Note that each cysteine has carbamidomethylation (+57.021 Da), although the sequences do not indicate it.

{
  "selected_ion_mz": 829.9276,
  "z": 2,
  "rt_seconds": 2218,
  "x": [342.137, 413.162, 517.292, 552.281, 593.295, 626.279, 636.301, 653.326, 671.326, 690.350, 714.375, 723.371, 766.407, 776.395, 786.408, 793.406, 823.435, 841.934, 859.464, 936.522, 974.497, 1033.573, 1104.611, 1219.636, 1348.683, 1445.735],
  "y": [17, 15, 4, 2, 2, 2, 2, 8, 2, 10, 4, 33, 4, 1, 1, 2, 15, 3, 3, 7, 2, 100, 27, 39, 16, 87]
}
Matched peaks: y4 at 552.281; y5 +T at 653.326; y6 +L at 766.407; y7 +G at 823.435; y8 +L at 936.522; y9 +P at 1033.573; y9²⁺ at 517.292; y10 +A at 1104.611; y11 +D at 1219.636; y12 +E at 1348.683; y13 +P at 1445.735; y13²⁺ at 723.371; b6 at 626.279; y5-NH3 at 636.301
Candidates, best first:
  NVPEDAPLGLTVYDR (99%)
PTMs: none
Theoretical neutral mass: 1657.8312 Da
Precursor neutral mass: 1657.841 Da
Residues whose order the peaks leave open: N1-V2, V12-R15

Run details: Sample organism: Arabidopsis thaliana. Recorded for this sample: strain: Col-0; time: 2.5 weeks growth; medium: soil, 16 hour photoperiod. Protein cleavage by trypsin. What were the spectra measured on? Q Exactive.